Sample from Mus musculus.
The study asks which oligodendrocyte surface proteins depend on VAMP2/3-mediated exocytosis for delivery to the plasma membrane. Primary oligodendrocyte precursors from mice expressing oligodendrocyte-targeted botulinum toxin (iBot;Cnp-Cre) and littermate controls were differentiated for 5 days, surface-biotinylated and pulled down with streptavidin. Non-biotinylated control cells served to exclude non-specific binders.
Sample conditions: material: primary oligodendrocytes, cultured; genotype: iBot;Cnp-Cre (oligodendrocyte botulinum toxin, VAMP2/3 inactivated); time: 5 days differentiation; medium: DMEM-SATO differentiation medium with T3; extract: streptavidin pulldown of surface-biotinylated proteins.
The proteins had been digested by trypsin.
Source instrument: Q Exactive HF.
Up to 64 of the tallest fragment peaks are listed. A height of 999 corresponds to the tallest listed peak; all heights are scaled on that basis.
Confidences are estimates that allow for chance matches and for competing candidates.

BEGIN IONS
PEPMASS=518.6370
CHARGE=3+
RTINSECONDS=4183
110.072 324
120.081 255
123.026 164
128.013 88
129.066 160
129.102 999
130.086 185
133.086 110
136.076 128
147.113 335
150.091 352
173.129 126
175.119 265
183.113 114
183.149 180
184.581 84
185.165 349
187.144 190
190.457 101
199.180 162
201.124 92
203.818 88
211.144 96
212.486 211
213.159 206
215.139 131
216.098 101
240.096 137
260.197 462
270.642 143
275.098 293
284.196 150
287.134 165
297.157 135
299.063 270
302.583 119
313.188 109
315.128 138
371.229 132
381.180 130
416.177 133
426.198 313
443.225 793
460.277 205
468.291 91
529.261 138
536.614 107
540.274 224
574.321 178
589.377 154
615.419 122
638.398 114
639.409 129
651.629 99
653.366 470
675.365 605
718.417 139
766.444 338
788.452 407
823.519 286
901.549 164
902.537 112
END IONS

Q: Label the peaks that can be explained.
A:
* 129.102 = y1-18
* 130.086 = y1-17
* 147.113 = y1
* 260.197 = y2
* 270.642 = b5^2
* 287.134 = int TNA
* 297.157 = b3-18
* 315.128 = int GEQ
* 371.229 = y3-18
* 416.177 = int TNAE
* 426.198 = b4-17
* 443.225 = b4
* 460.277 = y4
* 540.274 = b5
* 574.321 = y5
* 653.366 = b6
* 675.365 = y6
* 766.444 = b7
* 788.452 = y7
* 901.549 = y8

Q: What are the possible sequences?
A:
1. KGEQPLLLTNAELK	99%